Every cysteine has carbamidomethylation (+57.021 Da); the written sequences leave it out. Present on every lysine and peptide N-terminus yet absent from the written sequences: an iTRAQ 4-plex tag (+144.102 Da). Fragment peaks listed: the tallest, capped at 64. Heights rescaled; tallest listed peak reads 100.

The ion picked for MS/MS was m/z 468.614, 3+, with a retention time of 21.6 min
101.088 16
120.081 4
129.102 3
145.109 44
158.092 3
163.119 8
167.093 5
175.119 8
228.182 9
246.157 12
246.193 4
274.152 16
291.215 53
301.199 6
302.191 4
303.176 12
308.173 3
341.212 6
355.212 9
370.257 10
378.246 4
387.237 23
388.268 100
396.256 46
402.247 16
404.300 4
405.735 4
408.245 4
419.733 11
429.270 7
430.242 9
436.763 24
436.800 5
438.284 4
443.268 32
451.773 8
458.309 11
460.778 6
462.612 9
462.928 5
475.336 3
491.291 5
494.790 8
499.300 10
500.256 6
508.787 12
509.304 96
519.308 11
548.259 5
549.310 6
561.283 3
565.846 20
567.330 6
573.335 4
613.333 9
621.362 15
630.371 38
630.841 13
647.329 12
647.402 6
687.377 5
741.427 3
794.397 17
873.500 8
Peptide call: ELPEKMPK
Match confidence: very strong
PTMs: only the fixed ones; Monoisotopic mass: 1402.8219 Da; Share of listed intensity explained: 60%; Backbone bonds with an ion: 7 of 7; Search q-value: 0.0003; Protein: Decorin (DCN, P07585); Protein's organism: Homo sapiens; Observed mass: 1402.820 Da; Residues the ladder does not order: none
Annotation:
* 145.109 = tag ion
* 246.157 = a(1)
* 274.152 = b(1)
* 291.215 = y(1)
* 370.257 = y(2)-H2O
* 387.237 = b(2)
* 388.268 = y(2)
* 396.256 = y(4)++
* 402.247 = int(EK)
* 443.268 = b(5)++
* 451.773 = y(5)-H2O++
* 460.778 = y(5)++
* 462.612 = p-H2O+++
* 499.300 = int(PEK)
* 508.787 = b(6)++
* 509.304 = y(6)++
* 519.308 = y(3)
* 565.846 = y(7)++
* 613.333 = b(4)

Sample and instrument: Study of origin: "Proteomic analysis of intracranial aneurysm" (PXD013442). The sample was sourced from Homo sapiens. Recorded for this sample: material: brain vessel tissue; groups in itraq mix: control and three intracranial aneurysm subgroups (pooled). Digest: trypsin. Instrument: LTQ Orbitrap (fragmentation by HCD).